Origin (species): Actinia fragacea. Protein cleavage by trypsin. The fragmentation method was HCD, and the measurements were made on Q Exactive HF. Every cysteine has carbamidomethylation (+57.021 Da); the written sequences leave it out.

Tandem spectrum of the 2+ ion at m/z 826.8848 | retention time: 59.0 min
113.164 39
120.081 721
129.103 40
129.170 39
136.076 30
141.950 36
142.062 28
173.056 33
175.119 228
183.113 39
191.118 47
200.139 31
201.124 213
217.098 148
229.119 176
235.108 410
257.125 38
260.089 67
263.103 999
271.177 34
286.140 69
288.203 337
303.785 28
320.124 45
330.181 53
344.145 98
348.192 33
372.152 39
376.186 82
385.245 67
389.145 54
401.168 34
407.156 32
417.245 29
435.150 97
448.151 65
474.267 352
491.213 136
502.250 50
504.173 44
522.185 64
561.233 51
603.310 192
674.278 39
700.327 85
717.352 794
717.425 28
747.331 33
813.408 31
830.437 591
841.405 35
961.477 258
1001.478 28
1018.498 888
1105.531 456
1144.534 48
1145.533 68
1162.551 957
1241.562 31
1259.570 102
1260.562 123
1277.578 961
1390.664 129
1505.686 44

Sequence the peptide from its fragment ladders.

The precursor ion at m/z 826.8848 carries charge 2+, so its neutral mass is 1651.755 Da.

Reading the y ions from the C-terminus, with water plus a proton (19.018) as the start:
y1 175.119: +156.101 = R
y2 288.203: +113.084 = L/I
y3 417.245: +129.042 = E
y4 474.267: +57.022 = G
y5 603.310: +129.043 = E
y6 717.352: +114.042 = N
y7 830.437: +113.085 = L/I
y8 961.477: +131.040 = M
y9 1018.498: +57.021 = G
y10 1105.531: +87.033 = S
y11 1162.551: +57.020 = G
y12 1277.578: +115.027 = D
y13 1390.664: +113.086 = L/I
y14 1505.686: +115.022 = D
Subtract the last y ion from the whole peptide (MH+): 147.08 = F

b ions: N-terminus first, starting mass one proton (1.007):
b2 263.103: +262.096 = a gap that may be D + F, or M + M (this step gives no order)
b3 376.186: +113.083 = L/I
b4 491.213: +115.027 = D

Matched peptide: FDIDGSGMINEGELR. Calculated mass: 1651.751 Da. Telling L from I takes more than these masses.

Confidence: high, 99%
Annotated peaks: 175.119 y1, 288.203 y2, 417.245 y3, 474.267 y4, 603.310 y5, 717.352 y6, 830.437 y7, 961.477 y8, 1018.498 y9, 1105.531 y10, 1162.551 y11, 1277.578 y12, 1390.664 y13, 1505.686 y14, 263.103 b2, 376.186 b3, 491.213 b4, 271.177 y2-NH3, 700.327 y6-NH3, 813.408 y7-NH3, 1001.478 y9-NH3, 1144.534 y11-H2O, 1145.533 y11-NH3, 1259.570 y12-H2O, 1260.562 y12-NH3, 674.278 b7-H2O, 235.108 a2, 348.192 a3, 173.056 internal-DG, 201.124 internal-DI-CO, 229.119 internal-DI, 260.089 internal-DGS, 286.140 internal-IDG, 344.145 internal-DID, 401.168 internal-DIDG, 120.081 immonium F